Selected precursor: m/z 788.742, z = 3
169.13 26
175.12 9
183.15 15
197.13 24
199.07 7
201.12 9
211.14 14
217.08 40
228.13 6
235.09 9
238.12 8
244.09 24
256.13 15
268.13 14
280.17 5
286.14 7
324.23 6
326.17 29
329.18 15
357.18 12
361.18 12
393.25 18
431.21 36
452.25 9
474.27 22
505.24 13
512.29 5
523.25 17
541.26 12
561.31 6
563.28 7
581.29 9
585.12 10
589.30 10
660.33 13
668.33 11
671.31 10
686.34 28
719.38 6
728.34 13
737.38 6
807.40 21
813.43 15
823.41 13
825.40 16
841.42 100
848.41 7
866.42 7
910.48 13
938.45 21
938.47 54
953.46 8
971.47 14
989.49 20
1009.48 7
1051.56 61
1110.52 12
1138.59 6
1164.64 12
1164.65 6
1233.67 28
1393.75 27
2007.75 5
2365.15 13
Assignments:
y2+: 235.09
y4+: 431.21
y7+: 686.34
y10+: 971.47
b6+: 671.31
b7+: 728.34
b8+: 841.42
b9+: 938.47
b10+: 1051.56
b11+: 1164.64
b14+: 1393.75
y2-H2O+: 217.08
y7-H2O+: 668.33
y10-H2O+: 953.46
b8-H2O+: 823.41
b12-H2O+: 1233.67
a8+: 813.43
a9+: 910.48
int PV-CO: 169.13
int LP-CO: 183.15
int PV: 197.13
int LS: 201.12
int LP: 211.14
int APS-H2O: 238.12
int APS: 256.13
int PST-H2O: 268.13
int PST: 286.14
int LPI: 324.23
int PVE: 326.17
int APST: 357.18
int PGTPV: 452.25
int PSTPGT: 541.26
int PGTPVE: 581.29
Rank 1: LGHSEFGLPILSAAPSTPGTPVES (0.90)
Modifications: none
Organism: Sordaria macrospora
Observed mass: 2363.204 Da
Cleavage: one end was not made by the enzyme
Residues the ladder does not order: L1-F6, S12-A14, P15-T17, P18-T20, P21-V22, E23-S24

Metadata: organism=Sordaria macrospora. Recorded for this sample: material: mycelium; medium: Sordaria Westergaard's medium with 50 nM biotin and 40 mg/L arginine; time: 4 days growth; treatment: biotin boost 10 µM, 30 min; extract: biotin affinity purification (Strep-Tactin). Enzyme used for proteolysis: trypsin. The instrument used was Q Exactive HF. Multiply charged fragments may be listed at their singly charged m/z, since the data were charge-deconvoluted.